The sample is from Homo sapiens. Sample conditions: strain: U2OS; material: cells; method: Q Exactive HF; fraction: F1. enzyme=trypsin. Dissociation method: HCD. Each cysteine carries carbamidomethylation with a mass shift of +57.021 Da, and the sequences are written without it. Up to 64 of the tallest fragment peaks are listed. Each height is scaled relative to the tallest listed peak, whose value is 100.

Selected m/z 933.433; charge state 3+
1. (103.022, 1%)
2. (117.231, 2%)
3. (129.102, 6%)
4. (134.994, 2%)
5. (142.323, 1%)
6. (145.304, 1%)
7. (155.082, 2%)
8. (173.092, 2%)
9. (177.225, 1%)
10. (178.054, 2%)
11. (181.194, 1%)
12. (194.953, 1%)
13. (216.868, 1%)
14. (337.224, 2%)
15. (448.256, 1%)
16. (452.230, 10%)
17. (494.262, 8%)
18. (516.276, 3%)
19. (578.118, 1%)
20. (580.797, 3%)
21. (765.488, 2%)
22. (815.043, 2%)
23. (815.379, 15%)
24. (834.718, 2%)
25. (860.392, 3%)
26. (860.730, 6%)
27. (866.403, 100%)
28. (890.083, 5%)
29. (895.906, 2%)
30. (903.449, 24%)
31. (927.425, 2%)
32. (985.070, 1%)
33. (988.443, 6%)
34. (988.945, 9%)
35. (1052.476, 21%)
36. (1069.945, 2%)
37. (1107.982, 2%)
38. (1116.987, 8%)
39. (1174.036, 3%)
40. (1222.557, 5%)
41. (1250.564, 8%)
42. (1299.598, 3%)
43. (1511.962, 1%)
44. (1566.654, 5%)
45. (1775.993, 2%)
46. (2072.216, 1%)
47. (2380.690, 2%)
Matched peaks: 173.092 a2 | 452.230 y7(2+) | 494.262 internal PGPLE | 516.276 y8(2+) | 580.797 y9(2+) | 866.403 y25(3+) | 890.083 y26(3+) | 903.449 y7 | 927.425 precursor-NH3(3+) | 988.443 y18(2+) | 988.945 y18(2+) iso1 | 1052.476 y20(2+) | 1107.982 y21-H2O(2+) | 1116.987 y21(2+) | 1250.564 y24(2+)
Leading candidate: EAPGPLEGAGEAGGEEADEKPPQFVCR at M+1 - 90%
Modifications: only the fixed ones
Explained intensity: 72%
Bonds covered: 9 of 26
From protein: Zinc finger protein 668 (ZNF668, Q96K58)
Location: 493-519
Measured neutral mass: 2797.277 Da (M+1 peak)
Order not shown by the fragments: G4-L6, G8-A9, G10-D18, P21-R27